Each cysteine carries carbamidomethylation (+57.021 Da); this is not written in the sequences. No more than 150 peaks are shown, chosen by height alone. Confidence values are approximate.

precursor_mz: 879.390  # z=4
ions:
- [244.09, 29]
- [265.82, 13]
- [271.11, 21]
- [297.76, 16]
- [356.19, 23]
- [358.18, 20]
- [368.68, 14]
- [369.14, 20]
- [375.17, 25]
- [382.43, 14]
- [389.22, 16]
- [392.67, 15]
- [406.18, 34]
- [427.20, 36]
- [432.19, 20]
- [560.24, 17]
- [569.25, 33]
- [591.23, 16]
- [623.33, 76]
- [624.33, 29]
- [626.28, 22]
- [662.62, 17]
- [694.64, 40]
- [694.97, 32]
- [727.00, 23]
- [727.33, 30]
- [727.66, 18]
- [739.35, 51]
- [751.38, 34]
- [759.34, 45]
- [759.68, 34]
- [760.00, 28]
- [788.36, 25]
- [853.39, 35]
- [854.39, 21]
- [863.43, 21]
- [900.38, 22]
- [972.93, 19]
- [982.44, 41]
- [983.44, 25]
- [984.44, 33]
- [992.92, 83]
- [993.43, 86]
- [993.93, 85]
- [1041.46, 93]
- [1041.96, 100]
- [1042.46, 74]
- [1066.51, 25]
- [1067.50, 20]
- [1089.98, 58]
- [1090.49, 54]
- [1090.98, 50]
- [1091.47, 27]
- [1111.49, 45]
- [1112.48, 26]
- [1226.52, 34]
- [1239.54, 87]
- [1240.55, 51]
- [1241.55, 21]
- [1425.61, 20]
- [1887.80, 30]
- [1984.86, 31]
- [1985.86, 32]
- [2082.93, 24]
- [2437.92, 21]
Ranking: {"GHPNYGLNEEQPPPPPYSDQACGEEQPVRHD": "99%"}
Mods: only the fixed ones; Calculated monoisotopic mass: 3513.5280 Da; Share of listed intensity explained: 79%; Bonds covered: 19 of 30; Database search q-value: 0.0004; Protein match: RIKEN cDNA 2410002F23 gene (2410002F23Rik, Q3TE80); Residues: 254-284; Organism: Mus musculus; Observed mass: 3513.531 Da; Order not shown by the fragments: G1-N4, P16-D19, Q20-A21, G23-E25, P27-V28, H30-D31
Fragment annotation:
244.09: NE internal
271.11: y2
358.18: PPY internal
375.17: PNY internal
389.22: PPPP internal
406.18: b4
427.20: y3
432.19: PNYG internal
560.24: PPYSD internal
569.25: b5
623.33: y5
624.33: y5 iso1
626.28: b6
694.64: y18+++
694.97: y18+++ iso1
727.00: y19+++
727.33: y19+++ iso1
727.66: y19+++ iso2
739.35: b7
751.38: y6
759.34: y20+++
853.39: b8
854.39: b8 iso1
982.44: b9
983.44: b9 iso1
992.92: y17++
993.43: y17++ iso1
993.93: y17++ iso2
1041.46: y18++
1041.96: y18++ iso1
1042.46: y18++ iso2
1066.51: y9
1067.50: y9 iso1
1089.98: y19++
1090.49: y19++ iso1
1111.49: b10
1226.52: y10
1239.54: b11
1240.55: b11 iso1
1241.55: b11 iso2
1425.61: y12
1887.80: y16
1984.86: y17
1985.86: y17 iso1

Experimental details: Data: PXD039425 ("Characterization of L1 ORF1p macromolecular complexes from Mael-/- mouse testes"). Source species: Mus musculus. Conditions of this sample: strain: C57BL/6; material: testis extract; genotype: Mael knockout; time: 3 months of age; treatment: anti-ORF1p immunoprecipitation; rnase treatment: none. Proteolysis: trypsin. Which instrument and fragmentation? Q Exactive and HCD.